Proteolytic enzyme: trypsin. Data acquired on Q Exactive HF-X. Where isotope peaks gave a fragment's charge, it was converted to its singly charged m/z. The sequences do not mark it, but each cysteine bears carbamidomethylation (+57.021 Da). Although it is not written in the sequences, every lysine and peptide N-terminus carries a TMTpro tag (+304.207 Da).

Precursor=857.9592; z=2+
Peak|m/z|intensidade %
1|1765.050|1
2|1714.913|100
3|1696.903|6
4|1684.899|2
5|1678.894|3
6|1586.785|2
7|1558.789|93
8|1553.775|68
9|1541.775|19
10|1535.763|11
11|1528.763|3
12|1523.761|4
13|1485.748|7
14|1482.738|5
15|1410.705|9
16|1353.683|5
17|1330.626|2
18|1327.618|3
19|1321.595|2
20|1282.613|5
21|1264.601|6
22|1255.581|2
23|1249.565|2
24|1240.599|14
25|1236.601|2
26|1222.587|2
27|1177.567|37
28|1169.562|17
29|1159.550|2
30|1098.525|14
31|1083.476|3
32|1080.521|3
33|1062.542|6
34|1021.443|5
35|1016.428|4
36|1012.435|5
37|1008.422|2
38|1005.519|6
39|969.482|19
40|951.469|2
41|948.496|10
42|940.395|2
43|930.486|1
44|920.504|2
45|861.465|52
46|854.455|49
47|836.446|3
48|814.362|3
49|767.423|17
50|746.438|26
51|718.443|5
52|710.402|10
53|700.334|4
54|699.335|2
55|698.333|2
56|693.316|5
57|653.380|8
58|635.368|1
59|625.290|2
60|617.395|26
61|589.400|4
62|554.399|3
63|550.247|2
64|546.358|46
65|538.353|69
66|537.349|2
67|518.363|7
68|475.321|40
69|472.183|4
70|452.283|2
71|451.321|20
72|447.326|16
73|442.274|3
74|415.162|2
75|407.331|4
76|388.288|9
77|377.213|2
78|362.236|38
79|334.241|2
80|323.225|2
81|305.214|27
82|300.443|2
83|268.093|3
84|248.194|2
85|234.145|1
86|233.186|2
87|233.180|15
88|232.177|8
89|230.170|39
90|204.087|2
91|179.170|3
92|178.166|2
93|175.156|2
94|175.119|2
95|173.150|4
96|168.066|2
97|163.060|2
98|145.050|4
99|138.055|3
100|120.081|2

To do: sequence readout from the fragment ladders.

Charge 2+ and m/z 857.9592 put the neutral mass of the precursor at 1713.904 Da.

y ions read from the C-terminal end; the starting point is water plus a proton (19.018):
y1 451.321: +432.303 = K(+304.21)
y2 538.353: +87.032 = S
y3 653.380: +115.027 = D
y4 710.402: +57.022 = G
y5 767.423: +57.021 = G
y6 854.455: +87.032 = S
y7 969.482: +115.027 = D
y8 1098.525: +129.043 = E
y9 1169.562: +71.037 = A
y10 1240.599: +71.037 = A
y11 1353.683: +113.084 = L/I
From the end of the y ladder to the whole peptide (MH+): 361.23 = G with the terminal +304.21

Beginning at a proton (1.007), read the b ions from the N-terminus:
b1 362.236: +361.229 = G with the terminal +304.21
b2 475.321: +113.085 = L/I
b3 546.358: +71.037 = A
b4 617.395: +71.037 = A
b5 746.438: +129.043 = E
b6 861.465: +115.027 = D
b7 948.496: +87.031 = S
b8 1005.519: +57.023 = G
b9 1062.542: +57.023 = G
b10 1177.567: +115.025 = D
b11 1264.601: +87.034 = S
(MH+ - H2O) less the final b ion: 432.30 = K(+304.21)

The peptide matched here is GLAAEDSGGDSK; its mass is calculated as 1713.903 Da. The masses do not tell L from I, so that choice is not read from the ladders.

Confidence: 0.99
Assigned peaks: p (1714.91), y2 (538.35), b6 (861.47), y6 (854.46), b3 (546.36), b2 (475.32), b1 (362.24), b10 (1177.57), tag ion (305.21), b4 (617.40), b5 (746.44), y1 (451.32), y7 (969.48), y9 (1169.56), y5 (767.42), a2 (447.33), y8 (1098.53), y10 (1240.60), y4 (710.40), b7 (948.50), y3 (653.38), a3 (518.36), b8 (1005.52), b11 (1264.60), b9 (1062.54), a5 (718.44), y11 (1353.68), a4 (589.40), y6-H2O (836.45), y8-H2O (1080.52), a7 (920.50), a1 (334.24), y7-H2O (951.47), y10-H2O (1222.59), a11 (1236.60), b10-H2O (1159.55), y3-H2O (635.37), b7-H2O (930.49)